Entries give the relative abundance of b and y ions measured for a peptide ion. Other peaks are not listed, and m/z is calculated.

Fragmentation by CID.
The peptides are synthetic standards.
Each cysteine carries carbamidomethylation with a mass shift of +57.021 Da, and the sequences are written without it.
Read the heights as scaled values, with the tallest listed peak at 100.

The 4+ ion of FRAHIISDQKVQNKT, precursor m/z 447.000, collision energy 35
209.124	1	b5³⁺
239.813	3	y6³⁺
248.160	2	y2
256.640	9	b4²⁺
275.829	1	b7³⁺
282.500	1	y7³⁺
295.169	6	y5²⁺
304.177	3	b2
313.182	37	b5²⁺
314.171	3	b8³⁺
320.842	1	y8³⁺
349.852	1	y9³⁺
359.216	2	y6²⁺
362.203	4	y3
369.724	32	b6²⁺
375.214	8	b3
399.556	2	b10³⁺
413.240	13	b7²⁺
423.246	50	y7²⁺
425.242	10	y11³⁺
432.579	15	b11³⁺
470.754	100	b8²⁺
470.928	100	y12³⁺
475.265	3	b12³⁺
480.759	7	y8²⁺
490.262	7	y4
494.607	2	y13³⁺
512.273	66	b4
513.279	25	b13³⁺
524.275	59	y9²⁺
534.783	10	b9²⁺
546.641	1	y14³⁺
555.978	27	b14³⁺
580.817	41	y10²⁺
589.330	14	y5
598.830	6	b10²⁺
625.357	30	b5
637.359	8	y11²⁺
648.365	1	b11²⁺
705.889	1	y12²⁺
712.394	2	b12²⁺
717.425	1	y6
738.441	3	b6
741.407	1	y13²⁺
769.415	6	b13²⁺
819.458	1	y14²⁺
825.473	1	b7
833.463	1	b14²⁺
845.484	1	y7
940.500	1	b8
960.511	1	y8
1047.543	1	y9
1068.558	1	b9
1295.722	1	b11

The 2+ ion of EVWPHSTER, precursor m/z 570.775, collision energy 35
175.119	4	y1
229.118	5	b2
304.162	1	y2
315.154	35	y5²⁺
363.680	33	y6²⁺
405.209	8	y3
415.198	11	b3
419.198	1	b7²⁺
456.720	64	y7²⁺
492.241	17	y4
506.254	10	y8²⁺
512.250	4	b4
629.300	8	y5
649.309	2	b5
726.353	100	y6
736.341	1	b6
837.389	1	b7
912.432	12	y7
966.432	2	b8
1011.501	1	y8

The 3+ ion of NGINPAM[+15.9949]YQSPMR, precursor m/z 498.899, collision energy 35
172.072	7	b2
175.119	17	y1
202.110	7	y3²⁺
285.156	70	b3
306.159	4	y2
391.187	20	y6²⁺
399.199	52	b4
403.212	32	y3
490.244	100	y4
496.251	1	b5
500.223	1	y8²⁺
548.749	46	y9²⁺
567.289	11	b6
605.771	88	y10²⁺
618.303	13	y5
662.313	18	y11²⁺
714.324	39	b7
781.366	9	y6
877.387	1	b8
928.402	3	y7
1005.446	2	b9
1092.478	1	b10

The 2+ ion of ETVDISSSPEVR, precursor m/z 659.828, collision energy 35
231.098	2	b2
274.187	3	y2
330.166	1	b3
381.193	4	y7²⁺
403.230	2	y3
445.193	6	b4
495.249	2	y9²⁺
500.283	36	y4
544.783	4	y10²⁺
558.277	21	b5
587.315	26	y5
595.307	5	y11²⁺
645.309	8	b6
674.347	34	y6
732.341	3	b7
761.379	100	y7
819.373	6	b8
874.463	11	y8
916.426	1	b9
989.490	51	y9
1045.468	1	b10
1088.558	3	y10
1144.537	3	b11
1189.606	1	y11

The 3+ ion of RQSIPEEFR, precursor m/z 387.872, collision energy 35
143.087	1	b2²⁺
161.597	1	y2²⁺
175.119	1	y1
186.603	2	b3²⁺
226.119	1	y3²⁺
243.145	16	b4²⁺
285.167	3	b2
291.672	2	b5²⁺
322.187	1	y2
339.166	100	y5²⁺
356.193	2	b6²⁺
372.199	7	b3
395.708	1	y6²⁺
420.714	1	b7²⁺
439.224	1	y7²⁺
451.230	2	y3
485.283	47	b4
494.248	1	b8²⁺
503.254	1	y8²⁺
580.273	2	y4
582.336	1	b5
677.325	31	y5
711.378	1	b6
790.409	1	y6

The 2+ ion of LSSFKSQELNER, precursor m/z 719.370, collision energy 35
201.123	1	b2
288.155	1	b3
304.162	4	y2
418.204	10	y3
435.224	3	b4
438.215	1	y7²⁺
502.262	10	y8²⁺
531.289	18	y4
563.319	5	b5
567.793	1	b10²⁺
575.796	10	y9²⁺
619.312	21	y10²⁺
632.314	2	b11²⁺
650.351	6	b6
660.331	13	y5
662.828	25	y11²⁺
778.409	3	b7
788.390	20	y6
875.422	100	y7
907.452	6	b8
1003.517	22	y8
1020.536	3	b9
1134.579	2	b10
1150.585	5	y9
1237.617	2	y10
1263.622	3	b11
1324.649	1	y11

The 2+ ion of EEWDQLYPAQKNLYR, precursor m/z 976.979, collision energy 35
338.182	1	y2
445.172	1	b3
451.266	2	y3
495.280	1	y8²⁺
560.199	2	b4
565.309	6	y4
576.812	1	y9²⁺
633.354	1	y10²⁺
693.404	7	y5
697.383	7	y11²⁺
754.896	5	y12²⁺
801.341	6	b6
808.391	1	b13²⁺
821.463	5	y6
847.936	8	y13²⁺
889.923	1	b14²⁺
892.500	4	y7
912.457	5	y14²⁺
964.405	4	b7
989.553	100	y8
1061.457	1	b8
1132.495	1	b9
1152.616	45	y9
1260.553	1	b10
1265.700	12	y10
1388.648	1	b11
1393.759	4	y11
1502.691	1	b12
1508.786	2	y12
1615.775	1	b13
1694.865	1	y13
1778.838	1	b14

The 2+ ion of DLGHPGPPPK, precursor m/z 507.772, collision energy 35
147.113	1	y1
229.118	3	b2
244.166	4	y2
248.150	1	y5²⁺
286.140	1	b3
289.140	1	b6²⁺
296.676	1	y6²⁺
337.666	1	b7²⁺
341.218	5	y3
365.206	12	y7²⁺
386.193	7	b8²⁺
393.716	29	y8²⁺
423.199	45	b4
434.719	3	b9²⁺
438.271	11	y4
450.259	36	y9²⁺
495.293	5	y5
520.251	1	b5
577.273	7	b6
592.345	100	y6
674.326	4	b7
729.404	3	y7
771.378	7	b8
786.426	18	y8
868.431	1	b9
899.510	1	y9

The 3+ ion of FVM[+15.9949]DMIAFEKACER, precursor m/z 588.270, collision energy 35
175.119	1	y1
247.144	5	b2
268.118	1	y4²⁺
304.162	1	y2
332.166	1	y5²⁺
394.180	3	b3
396.687	1	y6²⁺
464.192	1	y3
470.221	2	y7²⁺
505.740	6	y8²⁺
509.206	2	b4
535.229	3	y4
562.282	6	y9²⁺
627.802	3	y10²⁺
640.247	1	b5
650.309	1	b11²⁺
663.324	1	y5
685.316	21	y11²⁺
730.325	1	b12²⁺
753.331	1	b6
758.833	100	y12²⁺
792.367	2	y6
794.846	1	b13²⁺
808.367	7	y13²⁺
824.368	1	b7
939.435	1	y7
971.437	1	b8
1010.472	1	y8
1100.479	1	b9
1123.556	1	y9
1228.574	1	b10